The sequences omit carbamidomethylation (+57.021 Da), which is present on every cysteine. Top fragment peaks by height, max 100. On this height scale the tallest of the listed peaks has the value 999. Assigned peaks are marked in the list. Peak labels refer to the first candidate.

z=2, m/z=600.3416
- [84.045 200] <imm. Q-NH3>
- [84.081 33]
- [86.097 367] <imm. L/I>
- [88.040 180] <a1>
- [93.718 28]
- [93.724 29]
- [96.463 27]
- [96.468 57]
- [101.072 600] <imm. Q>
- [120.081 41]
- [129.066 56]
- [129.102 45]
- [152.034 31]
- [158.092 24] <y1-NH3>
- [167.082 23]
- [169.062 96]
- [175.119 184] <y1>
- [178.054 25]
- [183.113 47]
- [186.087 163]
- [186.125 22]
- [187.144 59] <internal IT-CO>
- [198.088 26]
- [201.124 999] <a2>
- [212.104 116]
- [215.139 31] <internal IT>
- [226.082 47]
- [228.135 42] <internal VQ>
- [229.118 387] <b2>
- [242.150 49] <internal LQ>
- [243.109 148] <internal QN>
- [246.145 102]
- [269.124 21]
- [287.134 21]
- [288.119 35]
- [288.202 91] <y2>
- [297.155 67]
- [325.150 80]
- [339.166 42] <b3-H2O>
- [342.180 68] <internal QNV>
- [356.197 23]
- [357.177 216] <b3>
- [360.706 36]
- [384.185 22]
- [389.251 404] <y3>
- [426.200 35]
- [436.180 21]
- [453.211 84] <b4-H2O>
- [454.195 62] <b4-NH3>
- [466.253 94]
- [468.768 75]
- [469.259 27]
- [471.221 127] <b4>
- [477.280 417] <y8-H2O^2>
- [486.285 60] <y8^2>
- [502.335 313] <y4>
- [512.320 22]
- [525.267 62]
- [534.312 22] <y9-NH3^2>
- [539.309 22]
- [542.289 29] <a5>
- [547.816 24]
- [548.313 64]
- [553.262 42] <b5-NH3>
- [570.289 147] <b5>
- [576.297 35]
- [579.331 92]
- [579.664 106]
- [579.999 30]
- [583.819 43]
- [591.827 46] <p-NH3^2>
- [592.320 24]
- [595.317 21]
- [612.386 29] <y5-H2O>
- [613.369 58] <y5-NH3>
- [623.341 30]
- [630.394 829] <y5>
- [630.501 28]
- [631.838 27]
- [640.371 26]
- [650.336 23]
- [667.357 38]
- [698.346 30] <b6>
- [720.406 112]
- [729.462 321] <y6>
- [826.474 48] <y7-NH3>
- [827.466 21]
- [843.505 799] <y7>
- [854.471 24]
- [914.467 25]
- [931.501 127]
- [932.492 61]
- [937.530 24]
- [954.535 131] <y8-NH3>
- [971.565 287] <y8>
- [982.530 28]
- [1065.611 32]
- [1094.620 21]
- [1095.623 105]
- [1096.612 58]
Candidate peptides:
* DLQNVQITLR (high)
Mods: none
Molecular formula: C51H90N16O17
Theoretical neutral mass: 1198.6670 Da
Error: +1.4 ppm
Share of listed intensity explained: 73%
From protein: Prohibitin (WBGene00094721, A0A2A6BV29)
Protein's organism: Pristionchus pacificus
Stretches of unproven order: D1-L2

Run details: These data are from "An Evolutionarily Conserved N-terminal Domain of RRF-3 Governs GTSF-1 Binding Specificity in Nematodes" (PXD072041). The study covers Caenorhabditis briggsae and Pristionchus pacificus. Sample conditions: material: whole animals (gravid adults); genotype: wild type; treatment: IgG control (rabbit IgG); time: adult; extract: immunoprecipitation. The protein sample was treated with trypsin for digestion. Instrument = Q Exactive Plus; fragmentation = HCD.